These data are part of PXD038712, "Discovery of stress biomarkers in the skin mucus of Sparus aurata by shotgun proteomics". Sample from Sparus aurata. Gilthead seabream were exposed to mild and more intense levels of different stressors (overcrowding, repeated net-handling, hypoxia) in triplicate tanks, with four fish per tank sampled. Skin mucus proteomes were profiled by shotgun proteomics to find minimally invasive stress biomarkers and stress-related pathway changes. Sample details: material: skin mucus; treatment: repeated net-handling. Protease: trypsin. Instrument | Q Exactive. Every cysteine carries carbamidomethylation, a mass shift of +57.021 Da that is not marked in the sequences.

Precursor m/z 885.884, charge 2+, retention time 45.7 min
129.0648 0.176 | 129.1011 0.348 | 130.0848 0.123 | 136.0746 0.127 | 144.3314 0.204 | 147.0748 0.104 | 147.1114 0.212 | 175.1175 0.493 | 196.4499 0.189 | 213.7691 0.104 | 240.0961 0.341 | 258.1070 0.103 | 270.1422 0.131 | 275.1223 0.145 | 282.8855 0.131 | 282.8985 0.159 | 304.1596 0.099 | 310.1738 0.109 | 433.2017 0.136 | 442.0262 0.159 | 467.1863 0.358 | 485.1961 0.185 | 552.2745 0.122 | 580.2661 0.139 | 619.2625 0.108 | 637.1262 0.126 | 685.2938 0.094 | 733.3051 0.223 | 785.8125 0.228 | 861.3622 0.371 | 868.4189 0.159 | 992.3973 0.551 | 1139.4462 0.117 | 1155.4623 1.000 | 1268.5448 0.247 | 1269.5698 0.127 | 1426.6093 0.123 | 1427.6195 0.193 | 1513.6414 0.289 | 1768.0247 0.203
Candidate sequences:
* EQSGTIYMQNADEER, 99%
Modifications: none | Formula: C71H111N21O30S | Backbone bonds with an ion: 12 of 14 | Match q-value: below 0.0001 | Measured neutral mass: 1769.753 Da
Labelled peaks:
1155.4623  y9+
992.3973  y8+
175.1175  y1+
861.3622  y7+
240.0961  b2-H2O+
1513.6414  y13+
1268.5448  y10+
733.3051  y6+
1427.6195  y12+ isotope
485.1961  b5-H2O+
433.2017  y3+
136.0746  Imm-Y
1426.6093  y12+
619.2625  y5+
258.1070  b2+
304.1596  y2+
685.2938  y11++